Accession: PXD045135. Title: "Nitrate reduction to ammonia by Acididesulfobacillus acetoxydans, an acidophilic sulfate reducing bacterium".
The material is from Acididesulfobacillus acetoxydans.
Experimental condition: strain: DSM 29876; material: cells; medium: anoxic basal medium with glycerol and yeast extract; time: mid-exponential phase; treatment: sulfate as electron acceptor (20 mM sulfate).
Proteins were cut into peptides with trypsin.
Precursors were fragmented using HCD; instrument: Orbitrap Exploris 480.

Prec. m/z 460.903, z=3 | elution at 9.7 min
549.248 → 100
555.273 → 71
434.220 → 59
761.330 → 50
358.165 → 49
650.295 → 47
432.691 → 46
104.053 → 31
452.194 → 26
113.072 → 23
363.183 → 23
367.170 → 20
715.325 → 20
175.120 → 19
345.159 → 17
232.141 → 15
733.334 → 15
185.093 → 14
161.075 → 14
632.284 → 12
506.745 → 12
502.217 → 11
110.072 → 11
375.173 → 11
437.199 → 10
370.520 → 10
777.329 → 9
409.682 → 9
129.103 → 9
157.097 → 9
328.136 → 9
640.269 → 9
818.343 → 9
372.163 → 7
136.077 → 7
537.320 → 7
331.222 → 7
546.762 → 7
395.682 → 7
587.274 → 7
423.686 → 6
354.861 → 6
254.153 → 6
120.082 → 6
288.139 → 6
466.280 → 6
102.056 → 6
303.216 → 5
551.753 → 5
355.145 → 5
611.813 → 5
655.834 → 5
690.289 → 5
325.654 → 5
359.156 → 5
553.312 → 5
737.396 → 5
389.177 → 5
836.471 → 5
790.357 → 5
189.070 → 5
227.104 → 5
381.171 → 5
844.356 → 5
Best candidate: ASIPYQSSTDRR
Conf.: fairly high, 90%
Chemical formula: C57H93N19O21 | Intensity explained: 15% | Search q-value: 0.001 | Neutral mass: 1379.687 Da | Residues whose order the peaks leave open: A1-S2, Y5-D10
Labelled peaks: y1 at 175.12; y2 at 331.22; y8^2+ at 506.75; y9^2+ at 555.27; y9^3+ at 370.52; y10^2+ at 611.81; y9-NH3^2+ at 546.76; b3-H2O at 254.15; immonium Y at 136.08